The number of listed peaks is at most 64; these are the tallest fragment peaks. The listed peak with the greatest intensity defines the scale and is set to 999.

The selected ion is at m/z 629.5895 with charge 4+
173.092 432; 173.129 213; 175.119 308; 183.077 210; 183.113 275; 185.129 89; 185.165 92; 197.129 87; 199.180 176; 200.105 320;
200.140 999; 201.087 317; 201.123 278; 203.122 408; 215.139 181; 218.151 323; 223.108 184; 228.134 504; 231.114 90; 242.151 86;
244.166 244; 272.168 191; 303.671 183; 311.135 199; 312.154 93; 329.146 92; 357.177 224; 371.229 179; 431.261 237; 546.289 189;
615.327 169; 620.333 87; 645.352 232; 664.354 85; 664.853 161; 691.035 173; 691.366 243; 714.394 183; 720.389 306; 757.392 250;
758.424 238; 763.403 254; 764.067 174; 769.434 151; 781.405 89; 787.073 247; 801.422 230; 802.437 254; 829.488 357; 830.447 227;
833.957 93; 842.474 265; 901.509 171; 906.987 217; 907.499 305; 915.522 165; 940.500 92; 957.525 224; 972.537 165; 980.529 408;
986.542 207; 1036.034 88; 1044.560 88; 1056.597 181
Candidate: (cam)-VAEAQFEEQNKKVQALVDNVAK (likely, 70%); else VAE(cam)AQFEEQNKKVQALVDNVAK (unlikely, 5%)
The fragments leave the site open.
Annotation, assuming the first:
173.092 internal-AE-28
183.077 internal-AE-18
185.129 internal-AL
200.105 internal-AQ
200.140 a2
201.087 internal-AE
201.123 y2-17
218.151 y2
228.134 b2
311.135 internal-EAQ-18
329.146 internal-EAQ
357.177 b3
431.261 y4
546.289 y5
645.352 y6
720.389 y19^3+
763.403 y20^3+
769.434 y14-17^2+
787.073 y21^3+
829.488 y8
833.957 y15-17^2+
842.474 y15^2+
906.987 y16^2+
940.500 y9-17
957.525 y9
980.529 y17^2+
1036.034 y18-17^2+
1044.560 y18^2+
1056.597 y10

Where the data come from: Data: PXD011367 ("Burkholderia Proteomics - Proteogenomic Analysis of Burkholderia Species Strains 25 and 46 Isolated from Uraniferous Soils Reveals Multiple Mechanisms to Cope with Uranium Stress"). Sample species: Burkholderia sp. H5.7(2011). enzyme=trypsin. The instrument in this experiment was Q Exactive.